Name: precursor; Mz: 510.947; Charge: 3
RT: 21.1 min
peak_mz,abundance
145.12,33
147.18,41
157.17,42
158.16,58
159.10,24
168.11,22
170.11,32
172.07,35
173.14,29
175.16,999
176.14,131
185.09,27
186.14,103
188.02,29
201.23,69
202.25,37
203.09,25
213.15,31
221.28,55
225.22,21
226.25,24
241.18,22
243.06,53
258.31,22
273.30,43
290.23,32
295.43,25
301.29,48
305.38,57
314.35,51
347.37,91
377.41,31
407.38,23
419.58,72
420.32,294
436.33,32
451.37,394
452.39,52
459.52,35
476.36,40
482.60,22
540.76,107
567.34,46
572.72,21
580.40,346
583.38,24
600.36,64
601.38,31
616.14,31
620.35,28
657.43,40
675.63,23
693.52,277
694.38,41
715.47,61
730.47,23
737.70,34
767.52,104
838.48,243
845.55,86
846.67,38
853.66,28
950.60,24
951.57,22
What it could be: {"[iTRAQ8plex]-M[Oxidation]QLEEEK[iTRAQ8plex]": "75%"}
Neutral mass: 1529.819 Da
What each peak is: 451.37: y(1), 838.48: y(4), 693.52: b(3), 347.37: b(3)^2+, 540.76: b(6)^2+ or y(6)^2+, 580.40: y(2) or b(2), 694.38: b(3) M+1

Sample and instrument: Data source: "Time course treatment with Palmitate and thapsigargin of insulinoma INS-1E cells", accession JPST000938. Biological source: Rattus rattus. Recorded for this sample: material: INS-1E insulinoma cells; strain: INS-1E. Proteins were proteolysed with trypsin. Instrument and fragmentation method: LTQ Orbitrap Velos, CID. Fragment m/z values are accurate only to about 0.5.